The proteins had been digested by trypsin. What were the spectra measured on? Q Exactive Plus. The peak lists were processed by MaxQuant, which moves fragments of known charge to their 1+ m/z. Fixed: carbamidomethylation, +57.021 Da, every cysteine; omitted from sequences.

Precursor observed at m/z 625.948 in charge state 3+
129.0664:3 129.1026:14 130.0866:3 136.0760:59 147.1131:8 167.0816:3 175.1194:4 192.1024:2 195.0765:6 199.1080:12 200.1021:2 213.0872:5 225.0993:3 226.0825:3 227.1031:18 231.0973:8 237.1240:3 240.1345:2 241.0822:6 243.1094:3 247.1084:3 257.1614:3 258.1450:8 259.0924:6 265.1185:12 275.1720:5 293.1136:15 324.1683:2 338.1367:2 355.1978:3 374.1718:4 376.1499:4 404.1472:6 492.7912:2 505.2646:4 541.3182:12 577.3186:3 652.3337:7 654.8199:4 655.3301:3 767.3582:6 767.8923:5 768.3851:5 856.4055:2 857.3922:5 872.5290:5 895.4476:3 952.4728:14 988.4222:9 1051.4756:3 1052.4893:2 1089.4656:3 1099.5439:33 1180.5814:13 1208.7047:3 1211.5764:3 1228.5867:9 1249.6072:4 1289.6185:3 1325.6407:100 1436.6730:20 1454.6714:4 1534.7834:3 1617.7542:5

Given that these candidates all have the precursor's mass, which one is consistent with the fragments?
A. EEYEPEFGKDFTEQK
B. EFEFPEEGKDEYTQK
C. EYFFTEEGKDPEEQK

A, EEYEPEFGKDFTEQK. Match counts for b and y ions: 13 for A, 2 for B and 5 for C.

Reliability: very strong
Marked peaks: 147.1131 -> y1; 275.1720 -> y2; 505.2646 -> y4; 652.3337 -> y5; 767.3582 -> y6; 895.4476 -> y7; 952.4728 -> y8; 1099.5439 -> y9; 1228.5867 -> y10; 1325.6407 -> y11; 1454.6714 -> y12; 1617.7542 -> y13; 259.0924 -> b2; 129.1026 -> y1-H2O; 130.0866 -> y1-NH3; 257.1614 -> y2-H2O; 258.1450 -> y2-NH3; 1436.6730 -> y12-H2O; 241.0822 -> b2-H2O; 404.1472 -> b3-H2O; 231.0973 -> a2; 199.1080 -> internal EP-CO; 227.1031 -> internal EP; 265.1185 -> internal EY-CO; 293.1136 -> internal EY; 374.1718 -> internal PEF; 136.0760 -> imm Y